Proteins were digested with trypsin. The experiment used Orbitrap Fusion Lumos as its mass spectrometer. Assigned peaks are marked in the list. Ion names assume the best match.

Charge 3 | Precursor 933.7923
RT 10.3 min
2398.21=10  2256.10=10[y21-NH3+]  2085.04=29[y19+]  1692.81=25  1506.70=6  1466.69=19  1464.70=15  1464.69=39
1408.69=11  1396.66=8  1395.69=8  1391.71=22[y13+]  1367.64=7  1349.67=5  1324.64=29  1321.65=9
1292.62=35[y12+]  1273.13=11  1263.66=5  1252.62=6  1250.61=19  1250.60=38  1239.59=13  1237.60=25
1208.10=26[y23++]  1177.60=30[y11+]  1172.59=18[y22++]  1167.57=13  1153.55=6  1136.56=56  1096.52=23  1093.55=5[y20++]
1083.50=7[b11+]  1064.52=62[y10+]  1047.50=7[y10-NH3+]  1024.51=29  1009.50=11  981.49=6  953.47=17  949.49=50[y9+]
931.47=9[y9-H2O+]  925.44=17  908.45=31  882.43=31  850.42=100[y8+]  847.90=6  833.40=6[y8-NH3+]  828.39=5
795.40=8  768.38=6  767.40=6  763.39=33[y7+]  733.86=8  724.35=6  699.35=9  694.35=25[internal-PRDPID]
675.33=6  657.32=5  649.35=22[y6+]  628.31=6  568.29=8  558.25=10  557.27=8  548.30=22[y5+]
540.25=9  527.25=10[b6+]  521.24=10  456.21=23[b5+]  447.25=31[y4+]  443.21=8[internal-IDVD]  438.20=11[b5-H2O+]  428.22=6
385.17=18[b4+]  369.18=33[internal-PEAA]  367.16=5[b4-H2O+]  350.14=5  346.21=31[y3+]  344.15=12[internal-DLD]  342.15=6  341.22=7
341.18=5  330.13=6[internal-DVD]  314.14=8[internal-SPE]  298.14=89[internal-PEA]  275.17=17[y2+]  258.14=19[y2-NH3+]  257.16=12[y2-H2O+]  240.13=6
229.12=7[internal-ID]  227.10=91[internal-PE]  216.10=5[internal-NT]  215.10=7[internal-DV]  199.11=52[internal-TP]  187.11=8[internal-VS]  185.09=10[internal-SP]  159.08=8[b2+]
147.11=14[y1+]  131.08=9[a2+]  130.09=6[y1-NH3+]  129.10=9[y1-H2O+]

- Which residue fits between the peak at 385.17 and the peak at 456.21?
  The gap equals 71.04 and corresponds to alanine (A), which has a residue mass of 71.04.

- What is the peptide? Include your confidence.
  ASPEAASTPRDPIDVDLDVSNTTTAQK
Confidence: 99%

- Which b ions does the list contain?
  b2, b4, b5, b6 and b11.

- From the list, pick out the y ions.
  y1, y2, y3, y4, y5, y6, y7, y8, y9, y10, y11, y12, y13, y19, y20, y22 and y23.

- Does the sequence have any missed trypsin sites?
  It contains 1, located after R10.

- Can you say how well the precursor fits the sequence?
  Error in ppm: -0.7 (calculated m/z 933.7929).